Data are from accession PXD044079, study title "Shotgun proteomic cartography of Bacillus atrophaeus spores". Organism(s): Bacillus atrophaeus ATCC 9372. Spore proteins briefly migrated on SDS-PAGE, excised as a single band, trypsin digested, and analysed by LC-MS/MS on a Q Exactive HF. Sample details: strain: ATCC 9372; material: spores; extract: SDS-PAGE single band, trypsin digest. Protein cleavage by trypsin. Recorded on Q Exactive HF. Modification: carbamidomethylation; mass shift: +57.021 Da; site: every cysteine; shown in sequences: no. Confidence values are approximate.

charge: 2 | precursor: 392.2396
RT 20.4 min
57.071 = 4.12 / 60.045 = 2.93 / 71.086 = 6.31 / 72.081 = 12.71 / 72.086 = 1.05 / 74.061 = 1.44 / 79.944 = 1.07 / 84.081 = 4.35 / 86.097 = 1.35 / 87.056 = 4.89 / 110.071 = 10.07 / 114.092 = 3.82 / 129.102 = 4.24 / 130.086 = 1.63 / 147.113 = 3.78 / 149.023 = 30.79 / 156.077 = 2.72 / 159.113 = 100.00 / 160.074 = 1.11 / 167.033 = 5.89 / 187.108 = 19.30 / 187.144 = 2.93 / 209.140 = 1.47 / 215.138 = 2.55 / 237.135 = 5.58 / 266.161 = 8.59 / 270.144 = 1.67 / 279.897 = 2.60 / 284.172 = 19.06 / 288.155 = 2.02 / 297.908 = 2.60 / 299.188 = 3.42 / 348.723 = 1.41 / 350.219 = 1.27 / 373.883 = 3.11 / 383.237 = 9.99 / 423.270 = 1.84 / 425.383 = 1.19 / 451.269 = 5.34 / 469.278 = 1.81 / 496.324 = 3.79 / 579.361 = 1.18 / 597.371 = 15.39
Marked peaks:
mz,ion
147.11,y1+
284.17,y2+
383.24,y3+
496.32,y4+
597.37,y5+
299.19,y5++
348.72,y6++
187.11,b2+
288.16,b3+
129.10,y1-H2O+
130.09,y1-NH3+
266.16,y2-H2O+
579.36,y5-H2O+
270.14,b3-H2O+
60.05,a1+
159.11,a2+
187.14,TL-CO internal
209.14,VH-CO internal
215.14,TL internal
237.14,VH internal
350.22,LVH internal
451.27,TLVH internal
72.08,imm(V)
74.06,imm(T)
84.08,imm(K-NH3)
86.10,imm(L/I)
110.07,imm(H)
Peptide candidates:
1. SVTLVHK | 99%
Mods: none; Molecular formula: C35H62N10O10; Explained intensity: 77%; Bond coverage: 6 of 6; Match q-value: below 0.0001; From protein: Isocitrate dehydrogenase [NADP] (BATR1942_12350, A0ABM5M049); Position in protein: 215-221; Species: Bacillus atrophaeus